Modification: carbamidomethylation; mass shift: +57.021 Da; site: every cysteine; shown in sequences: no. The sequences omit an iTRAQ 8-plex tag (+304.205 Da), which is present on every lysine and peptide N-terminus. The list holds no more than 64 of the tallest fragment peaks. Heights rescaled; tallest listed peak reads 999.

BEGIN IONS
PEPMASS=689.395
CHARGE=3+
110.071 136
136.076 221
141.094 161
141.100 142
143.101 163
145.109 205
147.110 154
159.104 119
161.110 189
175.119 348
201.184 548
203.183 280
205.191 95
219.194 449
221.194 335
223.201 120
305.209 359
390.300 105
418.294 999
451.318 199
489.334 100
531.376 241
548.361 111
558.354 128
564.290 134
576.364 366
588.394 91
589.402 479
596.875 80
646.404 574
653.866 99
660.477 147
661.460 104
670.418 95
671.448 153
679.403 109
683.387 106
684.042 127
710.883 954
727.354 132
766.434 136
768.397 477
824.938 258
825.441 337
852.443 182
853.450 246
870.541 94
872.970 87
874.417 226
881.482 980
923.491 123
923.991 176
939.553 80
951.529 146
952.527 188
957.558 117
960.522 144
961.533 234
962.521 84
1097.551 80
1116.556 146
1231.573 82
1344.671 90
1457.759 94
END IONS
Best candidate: LLN(+0.98)NKFYNFQR (confidence 99%)
Calculated mass: 2065.1570 Da
Share of listed intensity explained: 40%
Backbone bonds with an ion: 8 of 10
Measured neutral mass: 2065.163 Da
Order not fixed by the main ion series: N8-Q10
Peak annotations:
  136.076 imm Y
  175.119 y_1
  305.209 cleaved tag
  390.300 a_1
  418.294 b_1
  531.376 b_2
  564.290 y_4
  596.875 b_5²⁺
  646.404 b_3
  653.866 y_7²⁺
  670.418 b_6²⁺
  683.387 precursor-H2O³⁺
  710.883 y_8²⁺
  727.354 y_5
  768.397 y_9²⁺
  824.938 y_10²⁺
  825.441 y_10²⁺ iso1
  874.417 y_6

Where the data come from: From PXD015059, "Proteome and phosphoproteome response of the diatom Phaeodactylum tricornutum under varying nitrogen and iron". Taxon: Phaeodactylum tricornutum. Experimental condition: material: cells. Protease used: trypsin. Tandem mass spectra were obtained on LTQ Orbitrap Velos.